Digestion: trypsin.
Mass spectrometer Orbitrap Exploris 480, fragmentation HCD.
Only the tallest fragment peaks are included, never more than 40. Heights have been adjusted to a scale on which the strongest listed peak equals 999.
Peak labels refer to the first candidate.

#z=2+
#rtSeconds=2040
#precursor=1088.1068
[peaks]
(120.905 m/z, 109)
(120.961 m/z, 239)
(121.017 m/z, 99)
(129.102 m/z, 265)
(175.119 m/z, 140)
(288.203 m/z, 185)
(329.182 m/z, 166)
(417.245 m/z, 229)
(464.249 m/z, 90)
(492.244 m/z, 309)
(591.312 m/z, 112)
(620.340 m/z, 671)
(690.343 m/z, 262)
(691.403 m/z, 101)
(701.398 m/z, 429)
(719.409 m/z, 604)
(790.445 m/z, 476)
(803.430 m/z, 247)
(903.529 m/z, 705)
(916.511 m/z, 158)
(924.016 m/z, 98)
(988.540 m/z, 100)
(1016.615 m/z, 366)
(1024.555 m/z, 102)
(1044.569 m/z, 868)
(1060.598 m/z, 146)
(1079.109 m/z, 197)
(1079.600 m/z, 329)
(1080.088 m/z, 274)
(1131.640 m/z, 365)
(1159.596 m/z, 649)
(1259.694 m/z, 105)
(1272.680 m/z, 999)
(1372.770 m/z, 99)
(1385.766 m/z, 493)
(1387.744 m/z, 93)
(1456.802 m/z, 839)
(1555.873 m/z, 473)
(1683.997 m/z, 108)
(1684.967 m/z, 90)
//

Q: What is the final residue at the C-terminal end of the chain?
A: That is arginine (R).

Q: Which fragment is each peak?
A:
1272.680	y12
1044.569	y10
1456.802	y14
903.529	b8
620.340	b5
1159.596	y11
719.409	b6
1385.766	y13
790.445	b7
1555.873	y15
701.398	b6-18
1016.615	b9
1131.640	b10
1079.600	precursor-17(2+)
492.244	b4
690.343	y6
803.430	y7
417.245	y3
1079.109	precursor-18(2+)
288.203	y2
329.182	b3
916.511	y8
175.119	y1
1259.694	b12
988.540	y18(2+)
924.016	y17(2+)
464.249	a4

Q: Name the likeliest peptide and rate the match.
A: KAEYKVAILDGAILSADEIR
Estimated confidence: 0.99

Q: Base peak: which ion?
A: The peak at m/z 1272.680 is y12: the last 12 residues (LDGAILSADEIR), charge 1+.